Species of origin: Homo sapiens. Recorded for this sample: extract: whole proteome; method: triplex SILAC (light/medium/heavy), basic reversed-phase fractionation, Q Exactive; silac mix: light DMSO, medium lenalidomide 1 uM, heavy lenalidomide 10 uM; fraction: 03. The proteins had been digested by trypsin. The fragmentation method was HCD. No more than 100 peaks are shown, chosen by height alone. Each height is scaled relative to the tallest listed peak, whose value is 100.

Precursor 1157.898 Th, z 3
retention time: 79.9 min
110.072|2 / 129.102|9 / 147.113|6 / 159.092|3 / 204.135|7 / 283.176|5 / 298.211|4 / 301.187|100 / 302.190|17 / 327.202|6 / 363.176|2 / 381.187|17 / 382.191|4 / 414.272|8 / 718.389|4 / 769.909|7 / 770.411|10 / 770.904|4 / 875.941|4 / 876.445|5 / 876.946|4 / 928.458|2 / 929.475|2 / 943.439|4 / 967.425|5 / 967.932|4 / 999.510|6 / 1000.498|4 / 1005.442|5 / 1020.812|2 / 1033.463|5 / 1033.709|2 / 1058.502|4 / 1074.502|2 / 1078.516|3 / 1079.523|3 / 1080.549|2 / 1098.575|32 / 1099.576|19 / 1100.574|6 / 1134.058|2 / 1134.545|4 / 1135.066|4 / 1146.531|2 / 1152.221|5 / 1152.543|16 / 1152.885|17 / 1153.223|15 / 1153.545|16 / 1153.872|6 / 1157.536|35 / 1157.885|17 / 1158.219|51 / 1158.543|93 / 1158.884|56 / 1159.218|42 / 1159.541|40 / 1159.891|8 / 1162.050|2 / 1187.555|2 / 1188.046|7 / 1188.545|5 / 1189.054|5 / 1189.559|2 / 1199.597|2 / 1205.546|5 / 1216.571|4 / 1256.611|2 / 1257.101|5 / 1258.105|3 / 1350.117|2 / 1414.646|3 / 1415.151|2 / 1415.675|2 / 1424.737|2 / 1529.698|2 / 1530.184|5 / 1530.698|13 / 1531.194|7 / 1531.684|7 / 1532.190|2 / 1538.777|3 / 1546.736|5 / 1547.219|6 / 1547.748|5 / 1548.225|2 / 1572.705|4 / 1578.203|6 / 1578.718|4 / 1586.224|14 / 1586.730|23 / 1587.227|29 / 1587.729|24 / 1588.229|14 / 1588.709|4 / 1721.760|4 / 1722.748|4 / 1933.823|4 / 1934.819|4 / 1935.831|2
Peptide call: KDHPFGFVAVPTKNPDGTMNLMNWEC[Carbamidomethyl]AIPGK (99%)
Chemical formula: C155H235N41O44S3; Calculated monoisotopic mass: 3470.6574 Da; Explained intensity: 48%; Bond coverage: 13 of 30; Protein's organism: Homo sapiens; Order not fixed by the main ion series: K1-H3, P4-V8, P11-N14, P15-D16, G17-L21, W24-A27
Fragment assignments: Imm-H at 110.072, y1-H2O at 129.102, y1 at 147.113, Imm-W at 159.092, y2 at 204.135, y3-H2O at 283.176, y3 at 301.187, y3 iso1 at 302.190, PTK internal at 327.202, b3-H2O at 363.176, b3 at 381.187, b3 iso1 at 382.191, y4 at 414.272, b14 2+ at 769.909, b14 2+ iso1 at 770.411, b16 2+ at 875.941, b16 2+ iso1 at 876.445, b16 2+ iso2 at 876.946, b8 at 928.458, y8-NH3 at 943.439, y17 2+ at 967.425, y17 2+ iso1 at 967.932, b9 at 999.510, y9 at 1074.502, b10-H2O at 1080.549, b10 at 1098.575, b10 iso1 at 1099.576, b10 iso2 at 1100.574, b21 2+ at 1134.058, precursor-NH3 3+ at 1152.221, precursor 3+ at 1157.885, precursor 3+ iso1 at 1158.219, y21 2+ at 1187.555, b22 2+ at 1199.597, y10 at 1205.546, b23 2+ at 1256.611, y12-H2O at 1414.646, y26-NH3 2+ at 1415.675, b27 2+ at 1529.698, b28 2+ at 1586.224, b28 2+ iso1 at 1586.730, b28 2+ iso2 at 1587.227, b28 2+ iso3 at 1587.729, y15 at 1721.760, y17 at 1933.823, y17 iso1 at 1934.819, y17 iso2 at 1935.831